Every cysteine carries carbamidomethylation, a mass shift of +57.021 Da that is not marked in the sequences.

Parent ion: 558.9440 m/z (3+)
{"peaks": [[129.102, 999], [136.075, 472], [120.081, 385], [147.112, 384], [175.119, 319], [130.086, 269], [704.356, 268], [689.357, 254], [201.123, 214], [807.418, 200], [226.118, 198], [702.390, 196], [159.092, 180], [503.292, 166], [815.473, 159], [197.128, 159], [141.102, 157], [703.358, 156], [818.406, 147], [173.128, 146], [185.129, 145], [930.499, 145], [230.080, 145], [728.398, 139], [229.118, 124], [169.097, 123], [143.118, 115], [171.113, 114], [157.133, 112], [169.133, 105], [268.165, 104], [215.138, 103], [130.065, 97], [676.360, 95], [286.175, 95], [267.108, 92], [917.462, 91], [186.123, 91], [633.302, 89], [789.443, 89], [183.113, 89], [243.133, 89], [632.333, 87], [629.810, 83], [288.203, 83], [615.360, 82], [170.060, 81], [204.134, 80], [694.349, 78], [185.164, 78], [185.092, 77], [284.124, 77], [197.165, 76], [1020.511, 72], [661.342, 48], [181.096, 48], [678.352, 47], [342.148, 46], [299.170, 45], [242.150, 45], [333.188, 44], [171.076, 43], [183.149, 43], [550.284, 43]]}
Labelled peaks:
y1+: 175.119
y3+: 333.188
y5+: 503.292
y6+: 632.333
y7+: 689.357
y8+: 818.406
y9+: 917.462
y12++: 629.810
b2+: 185.129
b3+: 286.175
b3-H2O+: 268.165
a2+: 157.133
Shortlist:
1) LATMPPM[+15.9949]VEGEGLASR	strong
Modifications: oxidation on M7 | Chemical formula: C70H119N19O24S2 | Calculated monoisotopic mass: 1673.8117 Da | Error: -0.9 ppm | Intensity explained: 18% | Protein match: Ankyrin-2 (Ank2, Q8C8R3) | Observed mass: 1673.810 Da | Residues whose order the peaks leave open: L1-A2, P5-M7, G12-L13, A14-S15

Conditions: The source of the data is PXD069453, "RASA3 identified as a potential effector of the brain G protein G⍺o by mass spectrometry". Source species: Mus musculus. Sample conditions: material: whole brain lysate immunoprecipitate; treatment: anti-Gαo IP, GDP; dose: 100 µM nucleotide; extract: gel plug in-gel tryptic digest. The peptides come from proteins digested with trypsin. Peptides were fragmented with HCD and the spectra were recorded on Q Exactive Plus.